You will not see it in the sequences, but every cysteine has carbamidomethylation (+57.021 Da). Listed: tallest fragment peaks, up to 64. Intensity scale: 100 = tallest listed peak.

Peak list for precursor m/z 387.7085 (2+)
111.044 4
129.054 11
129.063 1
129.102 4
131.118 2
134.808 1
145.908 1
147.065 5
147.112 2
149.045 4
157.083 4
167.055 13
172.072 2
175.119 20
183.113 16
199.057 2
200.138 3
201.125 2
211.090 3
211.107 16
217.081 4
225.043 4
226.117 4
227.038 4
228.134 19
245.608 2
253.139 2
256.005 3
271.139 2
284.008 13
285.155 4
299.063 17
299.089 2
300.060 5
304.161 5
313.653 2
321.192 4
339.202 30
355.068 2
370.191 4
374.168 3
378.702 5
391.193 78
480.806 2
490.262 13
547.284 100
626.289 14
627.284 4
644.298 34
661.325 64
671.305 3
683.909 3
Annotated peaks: 175.119 is y1 +R, 304.161 is y2 +E, 391.193 is y3 +S, 490.262 is y4 +V, 547.284 is y5 +G, 661.325 is y6 +N, 228.134 is b2 +LN, 285.155 is b3 +G, 374.168 is y3-NH3, 644.298 is y6-NH3, 211.107 is b2-NH3, 200.138 is a2, 378.702 is precursor-H2O^2+, 172.072 is internal NG, 217.081 is internal SE, 271.139 is internal NGV
Plausible peptides:
- LNGVSER	0.99
Modifications: none | Precursor mass error: -0.9 ppm | Matched intensity: 65% | Bond coverage: 6 of 6 | From protein: Secreted frizzled-related protein 2 (SFRP2, Q96HF1) | Residues: 224-230 | Species: Homo sapiens | Order not fixed by the main ion series: none

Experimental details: Sample organism: Homo sapiens. Protease used: trypsin. For these spectra the fragmentation method was HCD.